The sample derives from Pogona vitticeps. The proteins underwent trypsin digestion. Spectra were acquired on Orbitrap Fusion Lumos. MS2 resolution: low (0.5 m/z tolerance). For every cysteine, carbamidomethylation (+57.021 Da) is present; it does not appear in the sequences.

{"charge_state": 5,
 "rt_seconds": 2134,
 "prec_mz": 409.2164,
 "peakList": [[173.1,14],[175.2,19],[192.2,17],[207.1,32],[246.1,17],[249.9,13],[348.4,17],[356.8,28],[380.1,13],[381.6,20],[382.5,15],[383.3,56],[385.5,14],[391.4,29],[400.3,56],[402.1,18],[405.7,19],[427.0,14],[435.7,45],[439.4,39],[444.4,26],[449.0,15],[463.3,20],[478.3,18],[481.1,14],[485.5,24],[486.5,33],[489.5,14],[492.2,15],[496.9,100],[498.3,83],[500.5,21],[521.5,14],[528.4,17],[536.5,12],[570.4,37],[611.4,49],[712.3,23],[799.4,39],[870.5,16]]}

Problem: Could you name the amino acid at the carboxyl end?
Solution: R = arginine.

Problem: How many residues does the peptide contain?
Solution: 19 residues long.

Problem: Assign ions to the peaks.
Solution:
- 498.3: y4
- 383.3: y3
- 400.3: y7 2+
- 611.4: y5
- 799.4: y7
- 486.5: y9 2+
- 356.8: y6 2+
- 444.4: b8 2+ or b13 3+
- 712.3: y6
- 405.7: precursor-H2O 5+
- 175.2: y1
- 478.3: b4
- 192.2: y3 2+
- 246.1: y2
- 870.5: y8
- 249.9: y4 2+
- 536.5: b10 2+

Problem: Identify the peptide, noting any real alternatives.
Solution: SSFRHGSKLATASTIDHAR
Est. probability: 99%

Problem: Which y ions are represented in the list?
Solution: y1, y2, y3, y4, y5, y6, y7, y8 and y9.

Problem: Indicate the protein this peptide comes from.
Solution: Myelin basic protein (MBP, A0ABM5GB13), residues 141 to 159.